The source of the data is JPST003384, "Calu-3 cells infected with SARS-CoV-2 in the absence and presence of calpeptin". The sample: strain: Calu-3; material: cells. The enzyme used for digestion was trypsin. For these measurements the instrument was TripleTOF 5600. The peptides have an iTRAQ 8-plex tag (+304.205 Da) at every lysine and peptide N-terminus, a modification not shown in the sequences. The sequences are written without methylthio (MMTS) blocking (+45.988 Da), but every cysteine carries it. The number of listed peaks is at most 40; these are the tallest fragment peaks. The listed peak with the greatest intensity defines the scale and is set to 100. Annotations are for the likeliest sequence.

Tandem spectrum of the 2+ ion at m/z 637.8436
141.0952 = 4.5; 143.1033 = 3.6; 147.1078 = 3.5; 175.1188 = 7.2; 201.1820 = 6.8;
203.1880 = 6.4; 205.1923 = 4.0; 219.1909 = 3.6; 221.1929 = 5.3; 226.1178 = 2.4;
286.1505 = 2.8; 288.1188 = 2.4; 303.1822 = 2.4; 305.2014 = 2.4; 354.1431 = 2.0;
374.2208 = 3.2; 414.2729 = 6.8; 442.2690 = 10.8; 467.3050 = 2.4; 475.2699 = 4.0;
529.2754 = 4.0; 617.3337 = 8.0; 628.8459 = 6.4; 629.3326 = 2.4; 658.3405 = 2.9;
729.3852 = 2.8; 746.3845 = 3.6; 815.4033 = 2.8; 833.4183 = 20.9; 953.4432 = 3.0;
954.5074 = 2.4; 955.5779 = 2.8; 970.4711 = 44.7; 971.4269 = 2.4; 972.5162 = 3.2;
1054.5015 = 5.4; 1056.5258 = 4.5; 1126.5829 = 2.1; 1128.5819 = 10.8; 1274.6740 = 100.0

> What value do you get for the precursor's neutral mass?
A neutral mass of 1273.673 Da follows from (m/z − 1.00728) × 2.

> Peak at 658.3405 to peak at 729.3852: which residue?
A difference of 71.0447 is observed; it matches alanine (A), residue mass 71.0371.

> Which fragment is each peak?
175.1188 (y1 +R) | 303.1822 (y2 +Q) | 374.2208 (y3 +A) | 475.2699 (y4 +T) | 617.3337 (y6 +AA) | 746.3845 (y7 +E) | 833.4183 (y8 +S) | 442.2690 (b1 +H) | 658.3405 (b3 +SE) | 729.3852 (b4 +A) | 972.5162 (b7 +ATA) | 286.1505 (y2-NH3) | 529.2754 (y5-NH3) | 815.4033 (y8-H2O) | 954.5074 (b7-H2O) | 414.2729 (a1) | 628.8459 (p-H2O²⁺) | 629.3326 (p-NH3²⁺) | 288.1188 (int. SEA)

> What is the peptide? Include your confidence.
HSEAATAQR (99%)

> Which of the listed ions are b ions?
b1, b3, b4 and b7.

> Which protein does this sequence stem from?
Heterogeneous nuclear ribonucleoprotein D0 (HNRNPD, Q14103), residues 86 to 94.